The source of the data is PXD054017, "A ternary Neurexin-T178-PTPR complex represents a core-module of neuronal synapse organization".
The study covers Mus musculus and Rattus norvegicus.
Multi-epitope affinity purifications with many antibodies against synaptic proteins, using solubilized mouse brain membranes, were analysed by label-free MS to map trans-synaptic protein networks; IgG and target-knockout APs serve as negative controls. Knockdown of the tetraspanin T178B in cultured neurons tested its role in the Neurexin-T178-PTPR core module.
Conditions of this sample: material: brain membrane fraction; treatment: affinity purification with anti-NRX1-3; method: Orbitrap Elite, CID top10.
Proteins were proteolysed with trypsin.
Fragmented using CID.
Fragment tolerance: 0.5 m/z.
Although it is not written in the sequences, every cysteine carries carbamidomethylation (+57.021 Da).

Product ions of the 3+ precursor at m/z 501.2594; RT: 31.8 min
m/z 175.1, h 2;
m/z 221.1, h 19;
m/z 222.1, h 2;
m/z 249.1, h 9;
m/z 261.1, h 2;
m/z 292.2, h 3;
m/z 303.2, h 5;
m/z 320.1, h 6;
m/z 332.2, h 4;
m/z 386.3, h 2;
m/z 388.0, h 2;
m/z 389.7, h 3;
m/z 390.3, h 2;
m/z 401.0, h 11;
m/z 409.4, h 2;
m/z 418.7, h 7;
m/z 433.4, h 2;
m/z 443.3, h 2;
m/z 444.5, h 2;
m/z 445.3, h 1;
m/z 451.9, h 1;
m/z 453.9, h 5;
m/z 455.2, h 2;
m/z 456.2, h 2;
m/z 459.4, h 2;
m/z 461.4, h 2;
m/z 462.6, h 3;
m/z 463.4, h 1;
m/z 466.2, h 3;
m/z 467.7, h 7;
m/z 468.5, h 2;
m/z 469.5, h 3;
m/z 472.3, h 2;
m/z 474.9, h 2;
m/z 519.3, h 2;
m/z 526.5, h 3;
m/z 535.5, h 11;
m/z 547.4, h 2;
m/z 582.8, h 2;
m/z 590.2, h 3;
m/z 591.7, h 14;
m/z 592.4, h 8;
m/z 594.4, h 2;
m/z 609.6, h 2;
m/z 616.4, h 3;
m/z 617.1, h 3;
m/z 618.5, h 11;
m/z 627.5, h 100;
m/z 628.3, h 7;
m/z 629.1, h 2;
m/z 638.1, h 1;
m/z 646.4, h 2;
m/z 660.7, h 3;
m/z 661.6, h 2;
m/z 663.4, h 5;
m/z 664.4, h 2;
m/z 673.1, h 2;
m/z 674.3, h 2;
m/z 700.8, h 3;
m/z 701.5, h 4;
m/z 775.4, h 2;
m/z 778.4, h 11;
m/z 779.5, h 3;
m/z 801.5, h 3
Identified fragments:
303.2  y2 +KR
663.4  y6
332.2  y6²⁺
778.4  y7 +N(+0.98)
389.7  y7²⁺
453.9  y8²⁺ +K
535.5  y9²⁺ +Y
627.5  y11²⁺ +AL
700.8  y12²⁺ +F
249.1  b2 +TF
320.1  b3 +A
618.5  y11-H2O²⁺
221.1  a2
292.2  a3
664.4  y6 M+1
779.5  y7 M+1
Candidate: TFALYKN(+0.98)GSSEKR
Conf.: 0.99
PTMs: deamidation on N7
Chemical formula: C66H104N18O22
Calculated monoisotopic mass: 1500.7573 Da
Precursor error: -0.6 ppm
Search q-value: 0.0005
Observed mass: 1500.756 Da
Order taken from the database: G8-E11, K12-R13